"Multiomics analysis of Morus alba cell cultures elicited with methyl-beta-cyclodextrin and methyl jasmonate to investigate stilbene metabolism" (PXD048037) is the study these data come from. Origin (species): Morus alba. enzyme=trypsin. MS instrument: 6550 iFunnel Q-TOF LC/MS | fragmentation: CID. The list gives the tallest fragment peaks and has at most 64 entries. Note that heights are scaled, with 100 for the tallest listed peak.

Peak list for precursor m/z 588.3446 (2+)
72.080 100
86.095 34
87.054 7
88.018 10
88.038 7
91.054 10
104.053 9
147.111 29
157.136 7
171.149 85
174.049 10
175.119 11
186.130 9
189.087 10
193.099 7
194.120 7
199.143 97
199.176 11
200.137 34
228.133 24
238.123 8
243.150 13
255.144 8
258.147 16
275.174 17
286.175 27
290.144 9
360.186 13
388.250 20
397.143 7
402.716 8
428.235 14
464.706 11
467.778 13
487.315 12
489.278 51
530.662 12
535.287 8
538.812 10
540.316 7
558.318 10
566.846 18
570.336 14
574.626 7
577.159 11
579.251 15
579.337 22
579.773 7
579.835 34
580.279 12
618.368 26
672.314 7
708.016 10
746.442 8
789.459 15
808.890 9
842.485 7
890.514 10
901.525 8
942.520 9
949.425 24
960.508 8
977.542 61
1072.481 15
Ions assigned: 72.080: Imm-V | 199.143: b2 | 171.149: a2 | 977.542: y8 | 489.278: y8^2+ | 86.095: Imm-L/I | 579.835: p-17^2+ | 147.111: y1 | 286.175: b3 | 618.368: y5 | 579.337: p-18^2+ | 388.250: y3 | 275.174: y2 | 258.147: y2-17 | 789.459: y6 | 360.186: int. STK(+43.01) | 487.315: y4 | 890.514: y7 | 189.087: int. ST | 558.318: b5 | 538.812: y9^2+ | 104.053: Imm-M | 901.525: b8 | 960.508: y8-17 | 540.316: b5-18
Sequence: VVSTK(+43.01)MVLQK
Conf.: very likely
Runners-up: n/a
Explained intensity: 63% | From protein: Single-stranded DNA binding protein Ssb-like OB fold domain-containing protein (L484_027775, W9RCR1) | Residues: 32-41